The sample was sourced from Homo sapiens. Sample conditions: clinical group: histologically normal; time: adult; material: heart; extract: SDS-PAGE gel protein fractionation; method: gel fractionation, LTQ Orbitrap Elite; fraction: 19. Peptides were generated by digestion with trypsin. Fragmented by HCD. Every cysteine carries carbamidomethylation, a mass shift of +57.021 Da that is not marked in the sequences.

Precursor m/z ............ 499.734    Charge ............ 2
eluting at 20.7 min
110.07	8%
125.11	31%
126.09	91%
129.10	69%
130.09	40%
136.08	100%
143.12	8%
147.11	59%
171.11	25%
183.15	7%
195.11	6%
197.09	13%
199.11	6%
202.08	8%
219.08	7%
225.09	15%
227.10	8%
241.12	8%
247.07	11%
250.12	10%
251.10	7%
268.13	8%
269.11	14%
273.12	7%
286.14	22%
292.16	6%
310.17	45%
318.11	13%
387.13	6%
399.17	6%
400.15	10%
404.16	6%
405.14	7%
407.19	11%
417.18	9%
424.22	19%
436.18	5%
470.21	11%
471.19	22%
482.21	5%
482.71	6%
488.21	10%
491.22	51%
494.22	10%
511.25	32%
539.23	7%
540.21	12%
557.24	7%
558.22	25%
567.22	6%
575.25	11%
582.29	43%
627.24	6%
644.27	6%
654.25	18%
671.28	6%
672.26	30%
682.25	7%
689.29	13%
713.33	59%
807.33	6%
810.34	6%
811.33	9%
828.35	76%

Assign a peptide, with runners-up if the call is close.
[Acetyl]-KDMASNYK 99%

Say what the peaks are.
129.10 y1-H2O | 130.09 y1-NH3 | 136.08 immonium Y | 143.12 a1 | 147.11 y1 | 171.11 b1 | 202.08 int(SN) | 219.08 int(DM-CO) | 247.07 int(DM) | 268.13 b2-H2O | 269.11 b2-NH3 | 273.12 int(ASN) | 286.14 b2 | 292.16 y2-H2O | 310.17 y2 | 318.11 int(DMA) | 399.17 b3-H2O | 400.15 b3-NH3 | 404.16 int(MASN) | 405.14 int(DMAS) | 407.19 y3-NH3 | 417.18 b3 | 424.22 y3 | 436.18 int(ASNY) | 471.19 b4-NH3 | 488.21 b4 | 491.22 prec-NH3++ | 494.22 y4-NH3 | 511.25 y4 | 557.24 b5-H2O | 558.22 b5-NH3 | 575.25 b5 | 582.29 y5 | 671.28 b6-H2O | 672.26 b6-NH3 | 689.29 b6 | 713.33 y6 | 810.34 y7-H2O | 811.33 y7-NH3 | 828.35 y7

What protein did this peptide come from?
Myoglobin (MB, P02144), residues 141 to 148.

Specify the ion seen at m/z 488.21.
m/z 488.21 is b4: the first 4 residues (KDMA), charge 1+.

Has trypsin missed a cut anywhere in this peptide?
1 missed: after K1.

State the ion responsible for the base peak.
The annotation at m/z 136.08 is immonium Y, which stands for the immonium ion of tyrosine.